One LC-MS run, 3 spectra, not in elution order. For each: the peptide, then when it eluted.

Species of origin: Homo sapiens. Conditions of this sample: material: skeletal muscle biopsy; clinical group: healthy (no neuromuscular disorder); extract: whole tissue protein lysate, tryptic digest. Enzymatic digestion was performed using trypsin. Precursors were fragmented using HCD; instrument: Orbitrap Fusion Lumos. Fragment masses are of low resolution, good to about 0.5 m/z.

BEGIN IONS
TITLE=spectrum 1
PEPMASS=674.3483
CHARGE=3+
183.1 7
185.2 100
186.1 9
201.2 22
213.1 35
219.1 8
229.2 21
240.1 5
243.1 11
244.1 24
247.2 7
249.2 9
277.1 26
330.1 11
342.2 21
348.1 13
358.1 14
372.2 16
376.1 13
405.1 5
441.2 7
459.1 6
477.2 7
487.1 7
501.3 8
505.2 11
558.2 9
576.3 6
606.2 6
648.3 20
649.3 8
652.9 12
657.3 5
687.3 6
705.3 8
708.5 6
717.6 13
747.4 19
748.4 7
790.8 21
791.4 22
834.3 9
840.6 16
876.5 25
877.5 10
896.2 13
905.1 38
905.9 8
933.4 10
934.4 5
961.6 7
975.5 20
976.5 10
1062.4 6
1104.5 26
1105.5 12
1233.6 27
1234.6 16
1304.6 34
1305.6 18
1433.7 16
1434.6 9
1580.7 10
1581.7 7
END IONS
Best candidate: VIEVFEAEEVEVFEKPK - 90%
Fragment annotation: a2 at 185.2 | b2 at 213.1 | y2 at 244.1 | b3 at 342.2 | y3 at 372.2 | b4 at 441.2 | b8++ at 459.1 | y4 at 501.3 | y5 at 648.3 | y5 13C at 649.3 | y11++ at 652.9 | b12++ at 687.3 | y12-H2O++ at 708.5 | y12++ at 717.6 | y6 at 747.4 | y6 13C at 748.4 | y13++ at 790.8 | y14++ at 840.6 | y7 at 876.5 | y7 13C at 877.5 | y15-H2O++ at 896.2 | y15++ at 905.1 | y16++ at 961.6 | y8 at 975.5 | y8 13C at 976.5 | y9 at 1104.5 | y9 13C at 1105.5 | y10 at 1233.6 | y10 13C at 1234.6 | y11 at 1304.6 | y11 13C at 1305.6 | y12 at 1433.7 | y12 13C at 1434.6 | y13 at 1580.7 | y13 13C at 1581.7
Elution time: 65.3 minutes

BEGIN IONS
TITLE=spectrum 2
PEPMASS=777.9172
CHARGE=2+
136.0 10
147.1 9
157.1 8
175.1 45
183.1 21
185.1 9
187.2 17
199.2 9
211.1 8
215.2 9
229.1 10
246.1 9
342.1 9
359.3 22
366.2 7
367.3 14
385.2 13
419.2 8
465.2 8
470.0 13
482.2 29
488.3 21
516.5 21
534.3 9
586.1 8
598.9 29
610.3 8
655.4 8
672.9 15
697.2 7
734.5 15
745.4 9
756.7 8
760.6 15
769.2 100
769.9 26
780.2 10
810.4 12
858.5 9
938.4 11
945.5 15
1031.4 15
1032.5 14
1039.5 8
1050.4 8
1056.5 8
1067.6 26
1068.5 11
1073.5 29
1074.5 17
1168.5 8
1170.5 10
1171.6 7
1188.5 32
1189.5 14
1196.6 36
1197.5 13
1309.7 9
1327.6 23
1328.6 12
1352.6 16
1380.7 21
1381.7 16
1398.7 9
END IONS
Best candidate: PIRDQSLQEELAR - 99%
Fragment annotation: y1-H2O at 157.1 | y1 at 175.1 | a2 at 183.1 | b2 at 211.1 | y2-NH3 at 229.1 | y2 at 246.1 | y3-NH3 at 342.1 | y3 at 359.3 | b3 at 367.3 | b4-NH3 at 465.2 | b8++ at 470.0 | b4 at 482.2 | y4 at 488.3 | b9++ at 534.3 | b10++ at 598.9 | b5 at 610.3 | b11++ at 655.4 | y11++ at 672.9 | b6 at 697.2 | y6 at 745.4 | p-H2O++ at 769.2 | b7 at 810.4 | y7 at 858.5 | b8 at 938.4 | y8 at 945.5 | a9 at 1039.5 | b9-NH3 at 1050.4 | y9-NH3 at 1056.5 | b9 at 1067.6 | b9 13C at 1068.5 | y9 at 1073.5 | y9 13C at 1074.5 | a10 at 1168.5 | y10 at 1188.5 | y10 13C at 1189.5 | b10 at 1196.6 | b10 13C at 1197.5 | b11 at 1309.7 | b12 at 1380.7 | b12 13C at 1381.7
Elution time: 47.1 minutes

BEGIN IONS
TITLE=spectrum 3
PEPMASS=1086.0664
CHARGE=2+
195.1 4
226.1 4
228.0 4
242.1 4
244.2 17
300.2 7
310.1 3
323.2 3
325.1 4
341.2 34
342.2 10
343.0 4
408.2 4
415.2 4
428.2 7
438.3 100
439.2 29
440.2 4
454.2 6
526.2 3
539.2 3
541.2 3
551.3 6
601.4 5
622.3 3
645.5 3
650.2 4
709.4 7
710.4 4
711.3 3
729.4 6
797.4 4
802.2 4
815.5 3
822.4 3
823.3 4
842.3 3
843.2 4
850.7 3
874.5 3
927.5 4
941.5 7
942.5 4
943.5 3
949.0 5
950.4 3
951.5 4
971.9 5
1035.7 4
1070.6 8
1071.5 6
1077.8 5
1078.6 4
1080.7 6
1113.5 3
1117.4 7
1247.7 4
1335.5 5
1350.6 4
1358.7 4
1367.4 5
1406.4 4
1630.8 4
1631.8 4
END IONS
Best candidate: VLEGDSVKLEC[Trioxidation]QISAIPPPK - 85%
Fragment annotation: y2-H2O at 226.1 | y2 at 244.2 | y3-H2O at 323.2 | y3 at 341.2 | b3 at 342.2 | y4 at 438.3 | y4 13C at 439.2 | b6 at 601.4 | y6 at 622.3 | y7 at 709.4 | y8 at 822.4 | b9 at 941.5 | b9 13C at 942.5 | y9 at 950.4 | b10 at 1070.6 | b10 13C at 1071.5
Elution time: 59.9 minutes